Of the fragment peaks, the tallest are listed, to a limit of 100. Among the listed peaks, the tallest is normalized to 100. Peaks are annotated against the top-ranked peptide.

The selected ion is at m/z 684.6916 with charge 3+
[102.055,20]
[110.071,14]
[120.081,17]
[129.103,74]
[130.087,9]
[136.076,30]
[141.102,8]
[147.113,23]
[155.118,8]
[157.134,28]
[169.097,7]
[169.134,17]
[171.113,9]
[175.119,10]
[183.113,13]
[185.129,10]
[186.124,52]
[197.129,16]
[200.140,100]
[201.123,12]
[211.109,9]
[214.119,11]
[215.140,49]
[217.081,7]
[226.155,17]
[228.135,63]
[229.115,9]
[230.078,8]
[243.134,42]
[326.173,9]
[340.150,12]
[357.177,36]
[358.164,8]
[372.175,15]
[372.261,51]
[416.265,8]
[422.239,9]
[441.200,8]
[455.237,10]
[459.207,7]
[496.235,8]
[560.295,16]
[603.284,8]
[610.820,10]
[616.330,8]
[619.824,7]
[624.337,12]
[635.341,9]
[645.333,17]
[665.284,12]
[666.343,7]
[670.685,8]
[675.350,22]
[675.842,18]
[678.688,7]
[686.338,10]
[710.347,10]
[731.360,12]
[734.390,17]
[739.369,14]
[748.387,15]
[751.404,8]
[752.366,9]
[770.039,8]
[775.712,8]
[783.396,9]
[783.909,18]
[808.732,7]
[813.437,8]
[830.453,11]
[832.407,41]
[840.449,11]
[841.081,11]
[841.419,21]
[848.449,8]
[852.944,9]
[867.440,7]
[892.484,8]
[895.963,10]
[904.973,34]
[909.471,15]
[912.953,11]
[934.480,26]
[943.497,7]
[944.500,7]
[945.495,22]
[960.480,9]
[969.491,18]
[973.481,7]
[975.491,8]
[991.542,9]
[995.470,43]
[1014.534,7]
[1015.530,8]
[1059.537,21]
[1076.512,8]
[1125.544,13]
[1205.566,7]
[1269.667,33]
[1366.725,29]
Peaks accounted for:
y1 +K: 147.11
y3 +PK: 372.26
y5 +ED: 616.33
y6 +D: 731.36
y7 +T: 832.41
y8 +I: 945.50
y9 +N: 1059.54
y11 +PL: 1269.67
y11^2+: 635.34
y12 +P: 1366.73
y13^2+ +T: 734.39
y15^2+ +ID: 848.45
b2 +NL: 228.14
b3 +E: 357.18
b6 +IDT: 686.34
b7 +P: 783.40
y1-H2O: 129.10
y1-NH3: 130.09
y12-NH3^2+: 675.35
b2-NH3: 211.11
b3-NH3: 340.15
a2: 200.14
p-H2O^3+: 678.69
internal EID: 358.16
internal PPLN: 422.24
internal EIDT: 459.21
E immonium: 102.06
Best hit: NLEIDTPPLNITDEDPKK
Confidence: 99%
Other possibilities: -
Mods: none | Calculated monoisotopic mass: 2051.0423 Da | Explained intensity: 40% | Cleavages seen: 12 of 17 | Precursor neutral mass: 2051.053 Da | Order not shown by the fragments: N1-L2, I4-D5, P8-L9, E14-D15, P16-K17
Likely also present: NVPVEAGKEYEVTIEDMGKGGDGIAR (4+, m/z 684.34): y1 175.12, b2 214.12, y4 416.27, y7 645.33, y9 830.45, y11 1076.51, y12 1205.57

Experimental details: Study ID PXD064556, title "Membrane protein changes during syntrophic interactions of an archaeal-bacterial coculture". The study covers Nitratidesulfovibrio vulgaris str. Hildenborough and Methanococcus maripaludis S2. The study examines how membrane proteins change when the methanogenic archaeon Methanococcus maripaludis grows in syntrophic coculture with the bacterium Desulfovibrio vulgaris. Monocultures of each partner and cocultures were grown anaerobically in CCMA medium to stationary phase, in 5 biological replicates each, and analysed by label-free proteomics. The sample: treatment: monoculture; material: whole cells; medium: CCMA medium, anaerobic, 37 °C; time: stationary phase. Proteins were subjected to digestion with trypsin. MS/MS on Orbitrap Exploris 480, fragmentation by HCD.